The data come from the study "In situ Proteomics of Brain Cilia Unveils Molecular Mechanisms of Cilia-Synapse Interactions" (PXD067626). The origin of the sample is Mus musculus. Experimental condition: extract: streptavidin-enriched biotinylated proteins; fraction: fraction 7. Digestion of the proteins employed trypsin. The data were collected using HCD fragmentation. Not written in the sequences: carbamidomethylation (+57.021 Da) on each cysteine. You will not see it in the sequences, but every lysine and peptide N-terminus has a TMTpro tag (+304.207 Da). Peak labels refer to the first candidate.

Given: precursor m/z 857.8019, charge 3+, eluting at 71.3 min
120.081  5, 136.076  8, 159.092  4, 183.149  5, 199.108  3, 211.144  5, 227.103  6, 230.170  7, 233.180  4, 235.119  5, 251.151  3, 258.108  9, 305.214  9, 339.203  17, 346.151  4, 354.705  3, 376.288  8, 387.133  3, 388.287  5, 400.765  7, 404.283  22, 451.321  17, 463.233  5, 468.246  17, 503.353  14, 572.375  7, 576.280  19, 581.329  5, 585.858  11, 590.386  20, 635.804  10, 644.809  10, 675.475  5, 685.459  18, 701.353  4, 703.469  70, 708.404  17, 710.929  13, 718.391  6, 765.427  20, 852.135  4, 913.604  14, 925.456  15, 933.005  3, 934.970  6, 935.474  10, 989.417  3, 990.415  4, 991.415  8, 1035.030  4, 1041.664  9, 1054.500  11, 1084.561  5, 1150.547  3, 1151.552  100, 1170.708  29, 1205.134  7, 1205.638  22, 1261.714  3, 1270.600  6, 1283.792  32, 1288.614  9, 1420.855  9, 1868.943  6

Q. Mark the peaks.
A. 451.32 [y1 +K], 708.40 [y3 +PC], 354.71 [y3++], 765.43 [y4 +G], 925.46 [y5 +C], 463.23 [y5++], 1054.50 [y6 +E], 1151.55 [y7 +P], 576.28 [y7++], 1288.61 [y8 +H], 644.81 [y8++], 701.35 [y9++ +I], 1868.94 [y13], 934.97 [y13++], 1035.03 [y15++ +SL], 1084.56 [y16++ +V], 404.28 [b1 +V], 503.35 [b2 +V], 590.39 [b3 +S], 703.47 [b4 +L], 913.60 [b6 +PL], 1041.66 [b7 +Q], 1170.71 [b8 +E], 1283.79 [b9 +I], 1420.86 [b10 +H], 710.93 [b10++], 1270.60 [y8-H2O], 635.80 [y8-H2O++], 572.38 [b3-H2O], 685.46 [b4-H2O], 376.29 [a1], 675.48 [a4], 852.14 [p-NH3+++], 183.15 [internal LP-CO], 199.11 [internal PE-CO], 211.14 [internal LP], 227.10 [internal PE], 235.12 [internal HP], 251.15 [internal IH], 258.11 [internal QE], 339.20 [internal PLQ], 387.13 [internal PEC], 468.25 [internal PLQE], 581.33 [internal PLQEI], 718.39 [internal PLQEIH], 305.21 [cleaved tag], 935.47 [y13++ M+1]

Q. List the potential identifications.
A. VVSLPLQEIHPECGPCK
Confidence: near certain, 99%

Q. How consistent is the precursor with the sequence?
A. Using the theoretical m/z of 857.8021, one obtains an error of -0.3 ppm.

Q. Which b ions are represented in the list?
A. b1, b2, b3, b4, b6, b7, b8, b9 and b10.

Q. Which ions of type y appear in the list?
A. y1, y3, y4, y5, y6, y7, y8, y9, y13, y15 and y16.